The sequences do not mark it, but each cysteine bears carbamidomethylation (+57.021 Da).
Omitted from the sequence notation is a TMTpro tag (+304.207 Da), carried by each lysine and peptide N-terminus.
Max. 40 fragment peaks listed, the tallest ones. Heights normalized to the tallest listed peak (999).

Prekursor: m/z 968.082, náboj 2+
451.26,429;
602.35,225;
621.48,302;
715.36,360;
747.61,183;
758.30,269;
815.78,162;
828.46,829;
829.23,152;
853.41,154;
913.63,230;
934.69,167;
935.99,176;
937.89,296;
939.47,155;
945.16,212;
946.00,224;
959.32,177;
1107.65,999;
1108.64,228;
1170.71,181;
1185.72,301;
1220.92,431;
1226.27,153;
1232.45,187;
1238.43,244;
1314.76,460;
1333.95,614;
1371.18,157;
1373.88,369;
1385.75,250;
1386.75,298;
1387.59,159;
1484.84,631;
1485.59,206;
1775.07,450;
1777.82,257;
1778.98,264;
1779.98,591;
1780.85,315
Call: PTVILHGYEAVK
P(correct): 99%
Also possible: none close
Monoisotopic mass: 1934.1486 Da
Explained intensity: 52%
Bonds covered: 8 of 11
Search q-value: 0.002
Order not shown by the fragments: P1-V3, H6-G7
Fragment assignments:
y1	451.26
b3	602.35
y3	621.48
b4	715.36
b5	828.46
y5	913.63
precursor-H2O++	959.32
y7	1107.65
y7 M+1	1108.64
b8	1185.72
y8	1220.92
b9	1314.76
y9	1333.95
b10	1385.75
b11	1484.84

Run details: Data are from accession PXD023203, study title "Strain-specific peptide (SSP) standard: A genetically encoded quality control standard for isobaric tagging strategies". organism=Mus musculus. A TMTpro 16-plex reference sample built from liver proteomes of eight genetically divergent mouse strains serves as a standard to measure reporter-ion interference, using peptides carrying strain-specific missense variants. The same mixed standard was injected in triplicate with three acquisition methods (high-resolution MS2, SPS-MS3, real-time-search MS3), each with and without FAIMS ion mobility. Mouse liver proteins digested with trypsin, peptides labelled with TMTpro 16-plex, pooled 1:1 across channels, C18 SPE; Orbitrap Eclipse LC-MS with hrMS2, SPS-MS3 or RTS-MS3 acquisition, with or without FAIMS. Sample details: material: liver; mixed channels: liver from 8 mouse strains (129S1/SvImJ, A/J, C57BL/6J, CAST/EiJ, NOD/ShiLtJ, NZO/HlLtJ, PWK/PhJ, WSB/EiJ). The protease here was trypsin. Fragmentation by CID; spectra measured on Orbitrap Eclipse. MS2 resolution: low (0.5 m/z tolerance).